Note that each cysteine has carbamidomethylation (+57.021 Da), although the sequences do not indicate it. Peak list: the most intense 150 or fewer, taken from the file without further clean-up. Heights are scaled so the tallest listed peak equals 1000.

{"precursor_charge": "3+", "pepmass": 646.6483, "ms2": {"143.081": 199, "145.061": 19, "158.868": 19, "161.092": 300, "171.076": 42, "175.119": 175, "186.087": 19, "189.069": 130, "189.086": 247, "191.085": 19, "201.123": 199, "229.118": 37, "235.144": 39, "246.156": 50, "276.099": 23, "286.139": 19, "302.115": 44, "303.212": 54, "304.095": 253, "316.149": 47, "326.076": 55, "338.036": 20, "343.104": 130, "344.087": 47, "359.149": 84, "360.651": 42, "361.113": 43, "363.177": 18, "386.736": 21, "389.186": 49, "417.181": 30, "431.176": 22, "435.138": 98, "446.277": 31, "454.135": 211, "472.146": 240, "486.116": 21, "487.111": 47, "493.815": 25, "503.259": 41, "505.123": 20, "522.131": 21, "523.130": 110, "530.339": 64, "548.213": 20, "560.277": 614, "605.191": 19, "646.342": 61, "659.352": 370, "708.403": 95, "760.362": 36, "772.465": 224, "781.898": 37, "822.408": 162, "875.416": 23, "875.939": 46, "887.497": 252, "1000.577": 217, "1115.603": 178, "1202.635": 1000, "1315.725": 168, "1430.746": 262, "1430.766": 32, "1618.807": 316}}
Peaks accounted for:
161.092  a2+
171.076  b2-H2O+
175.119  y1+
189.069  int MG
189.086  b2+
201.123  int IS
229.118  int DI
276.099  int SMG
302.115  b3-H2O+
303.212  y2+
304.095  int GMD
316.149  int DIS
386.736  y6++
417.181  int GMDI
431.176  int DISD
435.138  int MGMD
530.339  y4+
772.465  y6+
887.497  y7+
1000.577  y8+
1115.603  y9+
1202.635  y10+
1315.725  y11+
1430.746  y12+
1618.807  y14+
Ranked matches:
* TSMGMDISDLDLENIKR, probability 99%
Mods: none
Molecular formula: C79H136N22O30S2
Calculated mass: 1936.9234 Da
Mass error: -0.2 ppm
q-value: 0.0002
Protein match: Nucleolar protein 56 (nol-56, Q21276)
Species: Caenorhabditis elegans
Neutral mass: 1936.923 Da
Residues whose order the peaks leave open: T1-S2, G4-M5, L12-E13, N14-I15

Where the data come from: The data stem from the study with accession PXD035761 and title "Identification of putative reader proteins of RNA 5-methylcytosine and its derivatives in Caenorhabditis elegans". The sample was sourced from Caenorhabditis elegans. Conditions of this sample: material: whole worm lysate, RNA bait pulldown; time: gravid adult; medium: NGM plates with E. coli HB101. The peptides come from proteins digested with trypsin. The peptides were measured on Q Exactive. Charge deconvolution was applied to those fragments whose charge was readable.